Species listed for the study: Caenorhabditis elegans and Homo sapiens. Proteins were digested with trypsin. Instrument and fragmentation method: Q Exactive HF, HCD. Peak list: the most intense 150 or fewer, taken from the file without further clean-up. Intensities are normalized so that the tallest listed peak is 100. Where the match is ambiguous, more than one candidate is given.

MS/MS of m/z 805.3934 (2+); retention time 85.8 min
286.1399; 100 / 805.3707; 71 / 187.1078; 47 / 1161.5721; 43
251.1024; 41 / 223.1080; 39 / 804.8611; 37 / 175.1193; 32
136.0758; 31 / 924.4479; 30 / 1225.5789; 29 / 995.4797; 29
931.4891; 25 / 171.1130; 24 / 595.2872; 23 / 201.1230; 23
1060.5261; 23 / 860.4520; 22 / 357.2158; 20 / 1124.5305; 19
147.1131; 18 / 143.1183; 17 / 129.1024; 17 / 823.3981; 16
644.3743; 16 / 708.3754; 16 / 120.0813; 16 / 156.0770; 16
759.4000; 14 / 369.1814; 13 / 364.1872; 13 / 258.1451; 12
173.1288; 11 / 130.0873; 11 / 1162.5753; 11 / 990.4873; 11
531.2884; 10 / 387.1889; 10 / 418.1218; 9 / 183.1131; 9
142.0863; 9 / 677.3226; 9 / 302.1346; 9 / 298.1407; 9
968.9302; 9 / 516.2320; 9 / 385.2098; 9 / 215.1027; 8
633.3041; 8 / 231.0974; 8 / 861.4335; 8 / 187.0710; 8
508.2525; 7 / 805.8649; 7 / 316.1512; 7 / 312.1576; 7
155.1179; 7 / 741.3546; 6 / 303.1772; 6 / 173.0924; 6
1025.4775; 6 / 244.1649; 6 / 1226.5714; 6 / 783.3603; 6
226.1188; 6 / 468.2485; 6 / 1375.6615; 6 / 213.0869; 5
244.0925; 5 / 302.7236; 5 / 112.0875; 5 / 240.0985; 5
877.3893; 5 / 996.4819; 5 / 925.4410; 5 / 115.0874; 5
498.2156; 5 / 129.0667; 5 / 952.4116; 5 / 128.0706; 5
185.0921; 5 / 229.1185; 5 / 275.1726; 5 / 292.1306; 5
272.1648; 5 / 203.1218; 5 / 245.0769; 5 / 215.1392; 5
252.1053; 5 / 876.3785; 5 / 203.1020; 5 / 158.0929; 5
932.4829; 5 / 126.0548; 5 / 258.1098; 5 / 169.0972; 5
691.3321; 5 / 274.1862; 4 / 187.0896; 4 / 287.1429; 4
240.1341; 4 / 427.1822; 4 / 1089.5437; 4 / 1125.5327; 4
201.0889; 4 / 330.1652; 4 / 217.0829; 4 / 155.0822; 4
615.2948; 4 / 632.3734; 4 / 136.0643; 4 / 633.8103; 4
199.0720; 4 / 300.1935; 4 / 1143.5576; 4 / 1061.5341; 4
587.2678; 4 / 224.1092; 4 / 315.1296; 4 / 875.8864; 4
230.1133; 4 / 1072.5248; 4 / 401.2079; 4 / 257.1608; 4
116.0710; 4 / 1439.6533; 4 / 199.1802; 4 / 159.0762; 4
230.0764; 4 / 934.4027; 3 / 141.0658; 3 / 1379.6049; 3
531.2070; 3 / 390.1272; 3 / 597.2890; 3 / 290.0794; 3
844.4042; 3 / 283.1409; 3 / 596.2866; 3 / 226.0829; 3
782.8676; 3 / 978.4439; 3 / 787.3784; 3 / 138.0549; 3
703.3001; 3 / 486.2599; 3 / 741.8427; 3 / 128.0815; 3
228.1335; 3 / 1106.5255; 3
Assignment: VADVTEATDISSM(ox)VR
Posterior probability: 0.99
Modified residues: oxidation on M13
Chemical formula: C65H112N18O27S
Precursor error: +3.6 ppm
Matched intensity: 44%
Cleavages seen: 12 of 14
Protein match: Tetratricopeptide SHNi-TPR domain-containing protein (nasp-2, O17687)
Residues: 522-536
Species: Caenorhabditis elegans
Observed mass: 1608.772 Da
Ion assignments: 286.14 [b3]; 1161.57 [y11-CH4SO]; 175.12 [y1]; 924.45 [y8]; 1225.58 [y11]; 995.48 [y9]; 931.49 [y9-CH4SO]; 171.11 [b2]; 595.29 [y5]; 1060.53 [y10-CH4SO]; 860.45 [y8-CH4SO]; 357.22 [a4]; 1124.53 [y10]; 143.12 [a2]; 823.40 [y7]; 644.37 [y6-CH4SO]; 708.38 [y6]; 759.40 [y7-CH4SO]; 258.15 [a3]; 1162.58 [y11-CH4SO isotope]; 531.29 [y5-CH4SO]; 387.19 [int(ADVT)]; 302.13 [int(TEA)]; 298.14 [int(DVT-H2O)]; 385.21 [b4]; 508.25 [y4]; 316.15 [int(DVT)]; 312.16 [int(VTE-H2O)]; 1226.57 [y11 isotope]; 468.25 [b5-H2O]; 112.09 [imm(R-NH3)]; 996.48 [y9 isotope]; 158.09 [y1-NH3]; 691.33 [y6-NH3]; 274.19 [y2]; 287.14 [b3 isotope]; 1125.53 [y10 isotope]; 330.17 [int(VTE)]; 615.29 [b6]; 1061.53 [y10-CH4SO isotope]; 257.16 [y2-NH3]; 1439.65 [y13]; 597.29 [b6-H2O]; 596.29 [y5 isotope]; 978.44 [y9-NH3]; 787.38 [b8]; 486.26 [b5]; 1106.53 [y10-H2O]